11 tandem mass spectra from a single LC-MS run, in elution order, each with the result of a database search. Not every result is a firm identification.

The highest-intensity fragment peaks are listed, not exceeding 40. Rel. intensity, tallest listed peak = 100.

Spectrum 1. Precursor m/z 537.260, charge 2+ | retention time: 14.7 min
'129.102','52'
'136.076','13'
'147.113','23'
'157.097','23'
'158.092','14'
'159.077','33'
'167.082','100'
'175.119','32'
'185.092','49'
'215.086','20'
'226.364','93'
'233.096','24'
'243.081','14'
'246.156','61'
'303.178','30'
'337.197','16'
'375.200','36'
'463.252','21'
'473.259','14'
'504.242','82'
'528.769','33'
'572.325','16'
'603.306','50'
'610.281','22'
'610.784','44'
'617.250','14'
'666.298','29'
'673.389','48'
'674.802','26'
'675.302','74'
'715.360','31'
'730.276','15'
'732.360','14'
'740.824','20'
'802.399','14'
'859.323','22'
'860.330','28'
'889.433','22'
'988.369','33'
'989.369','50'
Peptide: SPSSPELNN(deam)K [30%]; else SPSSPELN(deam)NK [10%]
The peaks do not settle the modification site.
Assigned peaks under the best match:
'129.102','52' = y1-H2O
'136.076','13' = ?
'147.113','23' = y1
'157.097','23' = a2
'158.092','14' = ?
'159.077','33' = ?
'167.082','100' = b2-H2O
'175.119','32' = ?
'185.092','49' = b2
'215.086','20' = ?
'226.364','93' = ?
'233.096','24' = ?
'243.081','14' = ?
'246.156','61' = ?
'303.178','30' = ?
'337.197','16' = ?
'375.200','36' = ?
'463.252','21' = ?
'473.259','14' = ?
'504.242','82' = ?
'528.769','33' = ?
'572.325','16' = ?
'603.306','50' = ?
'610.281','22' = ?
'610.784','44' = ?
'617.250','14' = ?
'666.298','29' = ?
'673.389','48' = ?
'674.802','26' = ?
'675.302','74' = ?
'715.360','31' = y6
'730.276','15' = ?
'732.360','14' = ?
'740.824','20' = ?
'802.399','14' = y7
'859.323','22' = ?
'860.330','28' = ?
'889.433','22' = y8
'988.369','33' = ?
'989.369','50' = ?

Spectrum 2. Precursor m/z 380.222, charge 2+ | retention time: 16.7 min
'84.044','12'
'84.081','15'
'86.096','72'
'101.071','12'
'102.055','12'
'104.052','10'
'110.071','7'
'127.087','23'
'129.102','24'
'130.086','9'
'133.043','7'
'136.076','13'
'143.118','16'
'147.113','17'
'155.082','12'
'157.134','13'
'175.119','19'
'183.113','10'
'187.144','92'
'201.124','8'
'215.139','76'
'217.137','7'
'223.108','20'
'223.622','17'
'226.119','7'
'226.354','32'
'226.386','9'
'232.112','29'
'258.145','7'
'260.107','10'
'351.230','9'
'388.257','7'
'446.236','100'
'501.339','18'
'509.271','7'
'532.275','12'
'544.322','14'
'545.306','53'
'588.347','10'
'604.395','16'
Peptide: TLVPSSR [80%]
Assigned peaks:
'84.044','12' = ?
'84.081','15' = ?
'86.096','72' = imm. L/I
'101.071','12' = ?
'102.055','12' = ?
'104.052','10' = ?
'110.071','7' = ?
'127.087','23' = ?
'129.102','24' = ?
'130.086','9' = ?
'133.043','7' = ?
'136.076','13' = ?
'143.118','16' = ?
'147.113','17' = ?
'155.082','12' = ?
'157.134','13' = ?
'175.119','19' = y1
'183.113','10' = ?
'187.144','92' = a2
'201.124','8' = ?
'215.139','76' = b2
'217.137','7' = ?
'223.108','20' = ?
'223.622','17' = y4^2
'226.119','7' = ?
'226.354','32' = ?
'226.386','9' = ?
'232.112','29' = ?
'258.145','7' = ?
'260.107','10' = ?
'351.230','9' = ?
'388.257','7' = ?
'446.236','100' = y4
'501.339','18' = ?
'509.271','7' = ?
'532.275','12' = ?
'544.322','14' = ?
'545.306','53' = y5
'588.347','10' = ?
'604.395','16' = ?

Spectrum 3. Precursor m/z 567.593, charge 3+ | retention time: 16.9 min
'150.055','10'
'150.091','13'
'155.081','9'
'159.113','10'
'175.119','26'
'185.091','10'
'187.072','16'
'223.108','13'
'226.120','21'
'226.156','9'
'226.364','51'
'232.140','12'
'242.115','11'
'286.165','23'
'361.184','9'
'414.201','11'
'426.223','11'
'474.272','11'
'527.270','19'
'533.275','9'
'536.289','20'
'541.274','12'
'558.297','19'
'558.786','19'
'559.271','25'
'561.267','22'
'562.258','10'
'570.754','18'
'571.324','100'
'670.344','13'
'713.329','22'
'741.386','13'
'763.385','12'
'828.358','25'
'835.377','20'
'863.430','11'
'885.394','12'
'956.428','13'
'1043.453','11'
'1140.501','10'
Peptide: PGSTAFPSQDGETGGHR [99%]
Elemental formula: C70H105N23O27 | Backbone bonds with an ion: 11 of 16 | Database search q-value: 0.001 | Order not fixed by the main ion series: P1-G2, T4-A5, G11-E12, G14-H16
Assigned peaks:
'150.055','10' = ?
'150.091','13' = ?
'155.081','9' = b2
'159.113','10' = ?
'175.119','26' = y1
'185.091','10' = ?
'187.072','16' = ?
'223.108','13' = ?
'226.120','21' = ?
'226.156','9' = ?
'226.364','51' = ?
'232.140','12' = ?
'242.115','11' = b3
'286.165','23' = ?
'361.184','9' = ?
'414.201','11' = b5
'426.223','11' = y4
'474.272','11' = ?
'527.270','19' = y5
'533.275','9' = a6
'536.289','20' = ?
'541.274','12' = ?
'558.297','19' = ?
'558.786','19' = ?
'559.271','25' = ?
'561.267','22' = b6
'562.258','10' = ?
'570.754','18' = y11^2
'571.324','100' = ?
'670.344','13' = ?
'713.329','22' = y7
'741.386','13' = ?
'763.385','12' = ?
'828.358','25' = y8
'835.377','20' = ?
'863.430','11' = ?
'885.394','12' = ?
'956.428','13' = y9
'1043.453','11' = y10
'1140.501','10' = y11

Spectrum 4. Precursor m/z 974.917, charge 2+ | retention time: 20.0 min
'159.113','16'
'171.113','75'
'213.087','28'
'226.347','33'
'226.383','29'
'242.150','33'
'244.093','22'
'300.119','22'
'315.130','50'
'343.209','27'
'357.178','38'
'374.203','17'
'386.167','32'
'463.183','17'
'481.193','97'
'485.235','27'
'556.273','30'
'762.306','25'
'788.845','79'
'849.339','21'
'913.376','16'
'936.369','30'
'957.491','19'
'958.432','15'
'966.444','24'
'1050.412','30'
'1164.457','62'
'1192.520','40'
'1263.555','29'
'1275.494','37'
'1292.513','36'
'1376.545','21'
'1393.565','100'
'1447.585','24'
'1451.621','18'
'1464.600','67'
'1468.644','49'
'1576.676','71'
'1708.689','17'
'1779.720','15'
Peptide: AVADQATQNNSSHGSPDSY [99%]
Elemental formula: C78H117N25O34 | Backbone bonds with an ion: 12 of 18 | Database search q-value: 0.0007 | Specificity: one end was not made by the enzyme | Order not fixed by the main ion series: A1-V2, H13-S15, P16-Y19
Assigned peaks:
'159.113','16' = ?
'171.113','75' = b2
'213.087','28' = internal-PD
'226.347','33' = ?
'226.383','29' = ?
'242.150','33' = b3
'244.093','22' = internal-DQ
'300.119','22' = internal-SPD
'315.130','50' = internal-ADQ
'343.209','27' = ?
'357.178','38' = b4
'374.203','17' = ?
'386.167','32' = internal-ADQA
'463.183','17' = y4-H2O
'481.193','97' = y4
'485.235','27' = b5
'556.273','30' = b6
'762.306','25' = y7
'788.845','79' = ?
'849.339','21' = y8
'913.376','16' = ?
'936.369','30' = y9
'957.491','19' = ?
'958.432','15' = ?
'966.444','24' = ?
'1050.412','30' = y10
'1164.457','62' = y11
'1192.520','40' = ?
'1263.555','29' = ?
'1275.494','37' = y12-NH3
'1292.513','36' = y12
'1376.545','21' = y13-NH3
'1393.565','100' = y13
'1447.585','24' = y14-NH3
'1451.621','18' = b15-NH3
'1464.600','67' = y14
'1468.644','49' = b15
'1576.676','71' = ?
'1708.689','17' = ?
'1779.720','15' = ?

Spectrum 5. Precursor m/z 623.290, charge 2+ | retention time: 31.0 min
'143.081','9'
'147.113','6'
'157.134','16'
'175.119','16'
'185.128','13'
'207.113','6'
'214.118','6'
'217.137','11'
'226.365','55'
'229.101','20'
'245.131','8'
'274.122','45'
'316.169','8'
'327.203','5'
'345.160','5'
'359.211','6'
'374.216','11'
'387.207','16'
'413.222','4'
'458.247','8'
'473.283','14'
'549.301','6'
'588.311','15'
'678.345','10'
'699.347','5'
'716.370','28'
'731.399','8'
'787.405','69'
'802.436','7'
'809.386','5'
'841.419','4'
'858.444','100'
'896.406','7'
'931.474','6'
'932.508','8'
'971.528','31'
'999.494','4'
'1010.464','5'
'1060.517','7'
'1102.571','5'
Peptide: FSNSMESLSSR via the M+1 peak [90%]
Elemental formula: C50H81N15O20S | Backbone bonds with an ion: 6 of 10 | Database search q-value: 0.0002 | Order not fixed by the main ion series: F1-S2, S7-S10
Assigned peaks:
'143.081','9' = ?
'147.113','6' = ?
'157.134','16' = ?
'175.119','16' = y1
'185.128','13' = ?
'207.113','6' = a2
'214.118','6' = ?
'217.137','11' = ?
'226.365','55' = ?
'229.101','20' = ?
'245.131','8' = ?
'274.122','45' = ?
'316.169','8' = ?
'327.203','5' = ?
'345.160','5' = ?
'359.211','6' = ?
'374.216','11' = ?
'387.207','16' = ?
'413.222','4' = ?
'458.247','8' = ?
'473.283','14' = ?
'549.301','6' = y5
'588.311','15' = ?
'678.345','10' = y6
'699.347','5' = ?
'716.370','28' = ?
'731.399','8' = ?
'787.405','69' = ?
'802.436','7' = ?
'809.386','5' = y7
'841.419','4' = ?
'858.444','100' = ?
'896.406','7' = y8
'931.474','6' = ?
'932.508','8' = ?
'971.528','31' = ?
'999.494','4' = ?
'1010.464','5' = y9
'1060.517','7' = ?
'1102.571','5' = ?

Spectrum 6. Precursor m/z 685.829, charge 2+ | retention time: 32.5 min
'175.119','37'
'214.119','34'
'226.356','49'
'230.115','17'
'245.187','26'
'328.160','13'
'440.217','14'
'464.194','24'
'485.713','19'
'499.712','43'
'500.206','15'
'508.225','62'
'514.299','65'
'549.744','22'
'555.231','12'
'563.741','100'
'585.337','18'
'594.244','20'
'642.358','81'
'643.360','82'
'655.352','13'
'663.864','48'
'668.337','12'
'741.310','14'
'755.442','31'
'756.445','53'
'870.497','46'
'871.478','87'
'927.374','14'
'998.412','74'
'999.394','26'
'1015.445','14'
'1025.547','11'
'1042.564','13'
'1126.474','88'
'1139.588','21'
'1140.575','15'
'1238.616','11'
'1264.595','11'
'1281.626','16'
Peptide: MTSHHFEGAQIL [80%]
Assigned peaks:
'175.119','37' = ?
'214.119','34' = ?
'226.356','49' = ?
'230.115','17' = ?
'245.187','26' = y2
'328.160','13' = ?
'440.217','14' = ?
'464.194','24' = b8^2
'485.713','19' = ?
'499.712','43' = b9^2
'500.206','15' = ?
'508.225','62' = ?
'514.299','65' = ?
'549.744','22' = ?
'555.231','12' = b10-NH3^2
'563.741','100' = b10^2
'585.337','18' = ?
'594.244','20' = b5
'642.358','81' = ?
'643.360','82' = ?
'655.352','13' = ?
'663.864','48' = ?
'668.337','12' = ?
'741.310','14' = b6
'755.442','31' = ?
'756.445','53' = ?
'870.497','46' = ?
'871.478','87' = ?
'927.374','14' = b8
'998.412','74' = b9
'999.394','26' = ?
'1015.445','14' = ?
'1025.547','11' = ?
'1042.564','13' = ?
'1126.474','88' = b10
'1139.588','21' = ?
'1140.575','15' = ?
'1238.616','11' = ?
'1264.595','11' = ?
'1281.626','16' = ?

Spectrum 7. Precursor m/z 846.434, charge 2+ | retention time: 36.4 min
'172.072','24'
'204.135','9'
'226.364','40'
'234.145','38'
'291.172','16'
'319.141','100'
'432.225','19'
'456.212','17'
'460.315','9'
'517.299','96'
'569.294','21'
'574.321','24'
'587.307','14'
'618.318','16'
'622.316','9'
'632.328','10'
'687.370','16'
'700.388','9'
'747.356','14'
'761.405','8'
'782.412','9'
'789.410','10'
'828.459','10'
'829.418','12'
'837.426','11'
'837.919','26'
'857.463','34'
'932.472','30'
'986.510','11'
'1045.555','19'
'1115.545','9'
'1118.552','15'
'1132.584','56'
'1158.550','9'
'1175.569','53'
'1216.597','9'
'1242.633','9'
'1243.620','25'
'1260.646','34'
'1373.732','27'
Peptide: NGFIQSLK(cam)DDPSVSK [75%]
Assigned peaks:
'172.072','24' = b2
'204.135','9' = ?
'226.364','40' = ?
'234.145','38' = y2
'291.172','16' = ?
'319.141','100' = b3
'432.225','19' = b4
'456.212','17' = ?
'460.315','9' = ?
'517.299','96' = y5
'569.294','21' = ?
'574.321','24' = ?
'587.307','14' = ?
'618.318','16' = ?
'622.316','9' = y11-NH3^2
'632.328','10' = y6
'687.370','16' = y12^2
'700.388','9' = ?
'747.356','14' = y7
'761.405','8' = ?
'782.412','9' = ?
'789.410','10' = y14^2
'828.459','10' = ?
'829.418','12' = ?
'837.426','11' = parent-H2O^2
'837.919','26' = parent-NH3^2
'857.463','34' = ?
'932.472','30' = y8
'986.510','11' = ?
'1045.555','19' = y9
'1115.545','9' = ?
'1118.552','15' = ?
'1132.584','56' = y10
'1158.550','9' = b10-NH3
'1175.569','53' = b10
'1216.597','9' = ?
'1242.633','9' = y11-H2O
'1243.620','25' = y11-NH3
'1260.646','34' = y11
'1373.732','27' = y12

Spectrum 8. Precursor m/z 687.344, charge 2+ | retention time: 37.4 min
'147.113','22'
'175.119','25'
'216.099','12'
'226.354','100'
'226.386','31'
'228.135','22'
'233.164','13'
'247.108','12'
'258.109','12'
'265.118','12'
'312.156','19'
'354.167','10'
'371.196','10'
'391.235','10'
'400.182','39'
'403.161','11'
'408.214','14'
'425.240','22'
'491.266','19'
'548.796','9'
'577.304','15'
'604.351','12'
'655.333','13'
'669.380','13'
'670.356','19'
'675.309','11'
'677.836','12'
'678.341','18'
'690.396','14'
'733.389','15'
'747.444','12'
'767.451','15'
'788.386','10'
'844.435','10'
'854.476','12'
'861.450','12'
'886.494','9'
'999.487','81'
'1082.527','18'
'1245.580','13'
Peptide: YGGPN(deam)HIVGSPFK [70%]
Assigned peaks:
'147.113','22' = y1
'175.119','25' = ?
'216.099','12' = ?
'226.354','100' = ?
'226.386','31' = ?
'228.135','22' = ?
'233.164','13' = ?
'247.108','12' = ?
'258.109','12' = ?
'265.118','12' = ?
'312.156','19' = ?
'354.167','10' = ?
'371.196','10' = ?
'391.235','10' = y3
'400.182','39' = ?
'403.161','11' = ?
'408.214','14' = ?
'425.240','22' = ?
'491.266','19' = y9-H2O^2
'548.796','9' = y10^2
'577.304','15' = y11^2
'604.351','12' = ?
'655.333','13' = ?
'669.380','13' = ?
'670.356','19' = ?
'675.309','11' = ?
'677.836','12' = ?
'678.341','18' = parent-H2O^2
'690.396','14' = ?
'733.389','15' = ?
'747.444','12' = y7
'767.451','15' = ?
'788.386','10' = ?
'844.435','10' = ?
'854.476','12' = ?
'861.450','12' = ?
'886.494','9' = ?
'999.487','81' = ?
'1082.527','18' = ?
'1245.580','13' = ?

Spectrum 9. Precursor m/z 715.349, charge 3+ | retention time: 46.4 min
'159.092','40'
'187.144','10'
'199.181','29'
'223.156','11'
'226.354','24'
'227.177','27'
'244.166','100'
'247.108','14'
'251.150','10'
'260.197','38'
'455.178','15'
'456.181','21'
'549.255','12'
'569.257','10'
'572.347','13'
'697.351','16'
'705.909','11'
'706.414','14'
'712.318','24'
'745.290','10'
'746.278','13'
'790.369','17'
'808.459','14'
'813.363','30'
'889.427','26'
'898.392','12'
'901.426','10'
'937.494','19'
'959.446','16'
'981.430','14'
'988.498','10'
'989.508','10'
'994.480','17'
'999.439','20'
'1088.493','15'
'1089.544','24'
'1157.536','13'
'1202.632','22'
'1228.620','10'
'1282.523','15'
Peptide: QTIDNSQGAYQEAFDISKK via the M+1 peak [50%]; else QTIDN(deam)SQGAYQEAFDISKK [5%]
A deamidated peptide is hard to tell from a heavier isotope of the unmodified one.
Assigned peaks under the best match:
'159.092','40' = ?
'187.144','10' = ?
'199.181','29' = ?
'223.156','11' = ?
'226.354','24' = ?
'227.177','27' = ?
'244.166','100' = ?
'247.108','14' = ?
'251.150','10' = ?
'260.197','38' = ?
'455.178','15' = ?
'456.181','21' = ?
'549.255','12' = ?
'569.257','10' = ?
'572.347','13' = y5-H2O
'697.351','16' = ?
'705.909','11' = ?
'706.414','14' = ?
'712.318','24' = ?
'745.290','10' = ?
'746.278','13' = ?
'790.369','17' = ?
'808.459','14' = y7
'813.363','30' = ?
'889.427','26' = ?
'898.392','12' = b9-NH3
'901.426','10' = ?
'937.494','19' = y8
'959.446','16' = ?
'981.430','14' = ?
'988.498','10' = ?
'989.508','10' = ?
'994.480','17' = ?
'999.439','20' = ?
'1088.493','15' = ?
'1089.544','24' = ?
'1157.536','13' = ?
'1202.632','22' = ?
'1228.620','10' = y10
'1282.523','15' = ?

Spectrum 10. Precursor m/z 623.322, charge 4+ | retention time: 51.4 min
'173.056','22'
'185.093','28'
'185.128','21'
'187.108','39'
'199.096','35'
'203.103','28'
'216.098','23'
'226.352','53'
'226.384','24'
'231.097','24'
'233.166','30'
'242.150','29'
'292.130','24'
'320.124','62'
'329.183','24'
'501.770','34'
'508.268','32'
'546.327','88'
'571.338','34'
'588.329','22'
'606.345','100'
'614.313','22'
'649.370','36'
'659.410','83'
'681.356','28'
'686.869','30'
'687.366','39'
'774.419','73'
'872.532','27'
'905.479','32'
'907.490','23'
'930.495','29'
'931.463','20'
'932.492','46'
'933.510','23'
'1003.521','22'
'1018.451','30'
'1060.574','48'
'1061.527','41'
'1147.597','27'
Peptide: NGFIQSLKDDPSQSTNVLGEAK(me)K [20%]; else NGFIQSLKDDPSQSTNVLGE(me)AKK [15%]
The peaks do not settle the modification site.
Assigned peaks under the best match:
'173.056','22' = ?
'185.093','28' = ?
'185.128','21' = ?
'187.108','39' = ?
'199.096','35' = ?
'203.103','28' = ?
'216.098','23' = ?
'226.352','53' = ?
'226.384','24' = ?
'231.097','24' = ?
'233.166','30' = ?
'242.150','29' = ?
'292.130','24' = ?
'320.124','62' = ?
'329.183','24' = ?
'501.770','34' = ?
'508.268','32' = ?
'546.327','88' = y5
'571.338','34' = ?
'588.329','22' = ?
'606.345','100' = ?
'614.313','22' = ?
'649.370','36' = ?
'659.410','83' = y6
'681.356','28' = ?
'686.869','30' = y13^2
'687.366','39' = y13^2 iso1
'774.419','73' = ?
'872.532','27' = y8
'905.479','32' = ?
'907.490','23' = ?
'930.495','29' = ?
'931.463','20' = ?
'932.492','46' = ?
'933.510','23' = ?
'1003.521','22' = b9
'1018.451','30' = ?
'1060.574','48' = ?
'1061.527','41' = ?
'1147.597','27' = ?

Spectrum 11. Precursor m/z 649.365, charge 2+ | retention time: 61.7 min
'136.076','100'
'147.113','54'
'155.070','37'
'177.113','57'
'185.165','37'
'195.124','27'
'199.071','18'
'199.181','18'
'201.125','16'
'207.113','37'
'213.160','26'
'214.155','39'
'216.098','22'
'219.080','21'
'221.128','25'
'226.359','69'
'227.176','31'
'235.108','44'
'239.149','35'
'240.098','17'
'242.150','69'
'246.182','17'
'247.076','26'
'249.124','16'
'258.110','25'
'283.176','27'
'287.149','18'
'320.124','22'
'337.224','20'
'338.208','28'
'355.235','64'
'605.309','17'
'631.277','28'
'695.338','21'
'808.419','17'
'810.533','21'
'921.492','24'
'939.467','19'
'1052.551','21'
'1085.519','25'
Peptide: DMLQ(deam)HISLLVK [25%]
Assigned peaks:
'136.076','100' = ?
'147.113','54' = y1
'155.070','37' = ?
'177.113','57' = ?
'185.165','37' = ?
'195.124','27' = ?
'199.071','18' = ?
'199.181','18' = ?
'201.125','16' = ?
'207.113','37' = ?
'213.160','26' = ?
'214.155','39' = ?
'216.098','22' = ?
'219.080','21' = a2
'221.128','25' = ?
'226.359','69' = ?
'227.176','31' = ?
'235.108','44' = ?
'239.149','35' = ?
'240.098','17' = ?
'242.150','69' = ?
'246.182','17' = y2
'247.076','26' = b2
'249.124','16' = ?
'258.110','25' = ?
'283.176','27' = ?
'287.149','18' = ?
'320.124','22' = ?
'337.224','20' = ?
'338.208','28' = ?
'355.235','64' = ?
'605.309','17' = ?
'631.277','28' = ?
'695.338','21' = ?
'808.419','17' = ?
'810.533','21' = ?
'921.492','24' = ?
'939.467','19' = b8
'1052.551','21' = b9
'1085.519','25' = ?

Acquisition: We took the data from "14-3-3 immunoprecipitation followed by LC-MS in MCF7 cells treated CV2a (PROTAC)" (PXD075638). Origin (species): Homo sapiens. Sample conditions: strain: MCF7; material: cells; extract: pan-14-3-3 immunoprecipitation. Cleavage enzyme: trypsin. Instrument = Orbitrap Exploris 480; fragmentation = HCD.